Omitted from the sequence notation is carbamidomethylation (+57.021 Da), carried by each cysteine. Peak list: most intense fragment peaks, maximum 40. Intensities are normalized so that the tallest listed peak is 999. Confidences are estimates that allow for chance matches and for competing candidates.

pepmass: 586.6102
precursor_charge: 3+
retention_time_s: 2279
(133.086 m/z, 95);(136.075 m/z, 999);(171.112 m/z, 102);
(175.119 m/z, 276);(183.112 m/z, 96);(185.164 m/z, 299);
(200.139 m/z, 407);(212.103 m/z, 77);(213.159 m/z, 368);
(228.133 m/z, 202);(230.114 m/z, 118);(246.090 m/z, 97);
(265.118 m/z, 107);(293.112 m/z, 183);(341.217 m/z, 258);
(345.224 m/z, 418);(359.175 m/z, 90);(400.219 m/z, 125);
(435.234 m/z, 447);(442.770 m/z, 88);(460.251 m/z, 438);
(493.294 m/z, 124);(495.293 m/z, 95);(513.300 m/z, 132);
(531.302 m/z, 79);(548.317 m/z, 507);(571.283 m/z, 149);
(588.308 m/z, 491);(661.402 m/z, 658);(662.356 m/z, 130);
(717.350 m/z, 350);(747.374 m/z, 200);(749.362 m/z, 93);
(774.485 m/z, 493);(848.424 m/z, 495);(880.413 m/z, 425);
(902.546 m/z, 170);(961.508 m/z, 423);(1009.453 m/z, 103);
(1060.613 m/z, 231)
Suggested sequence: NLLMNYEYEQN[Deamidated]GIR
Probability: 0.99
Share of listed intensity explained: 49% | Backbone bonds with an ion: 9 of 13 | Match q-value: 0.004 | Taxon: Nezara viridula | Precursor neutral mass: 1756.809 Da
Explained peaks: Y immonium (136.075), GI internal (171.112), y1 (175.119), a2 (200.139), b2 (228.133), MN internal (246.090), YE-CO internal (265.118), YE internal (293.112), b3 (341.217), y3 (345.224), y6++ (359.175), y4 (460.251), y5-NH3 (571.283), y5 (588.308), y6 (717.350), b6 (749.362), y7 (880.413), y8 (1009.453)

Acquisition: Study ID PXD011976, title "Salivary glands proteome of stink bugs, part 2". The sample was prepared from Nezara viridula. Conditions of this sample: material: salivary glands; sex and stage: mature female; extract: soluble protein extract, trypsin digest. Digested with trypsin. Mass spectrometer: Q Exactive Plus.